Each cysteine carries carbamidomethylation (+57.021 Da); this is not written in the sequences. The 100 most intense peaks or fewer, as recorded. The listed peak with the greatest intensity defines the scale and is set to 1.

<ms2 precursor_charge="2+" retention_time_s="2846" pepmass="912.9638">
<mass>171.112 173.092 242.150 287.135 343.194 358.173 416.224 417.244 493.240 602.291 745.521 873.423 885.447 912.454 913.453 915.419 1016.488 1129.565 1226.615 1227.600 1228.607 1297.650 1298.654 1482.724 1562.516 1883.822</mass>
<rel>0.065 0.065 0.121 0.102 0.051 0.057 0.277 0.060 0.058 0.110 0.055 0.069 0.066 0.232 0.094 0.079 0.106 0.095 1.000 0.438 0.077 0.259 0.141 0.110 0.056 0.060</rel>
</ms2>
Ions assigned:
m/z 171.112: b2
m/z 173.092: int. AT
m/z 242.150: b3
m/z 287.135: int. TGQ
m/z 343.194: b4
m/z 358.173: int. ATGQ
m/z 416.224: y4
m/z 602.291: y6
m/z 915.419: y9
m/z 1016.488: y10
m/z 1129.565: y11
m/z 1226.615: y12
m/z 1297.650: y13
m/z 1298.654: y13+i
m/z 1482.724: y15
Hits:
* GLATGQAPLTNAQGEPSGR | very strong, 99%
Elemental formula: C75H125N25O28 | Share of listed intensity explained: 68% | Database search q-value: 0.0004 | Taxon: Cupriavidus metallidurans | Termini: one end was not made by the enzyme | Order taken from the database: G1-L2, G5-Q6, N11-Q13, G14-E15, P16-R19

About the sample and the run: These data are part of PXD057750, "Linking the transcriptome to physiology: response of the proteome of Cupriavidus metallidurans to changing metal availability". Sample origin: Cupriavidus metallidurans CH34. Cleavage enzyme: trypsin. Tandem mass spectra were obtained on Orbitrap Exploris 480 by means of HCD fragmentation.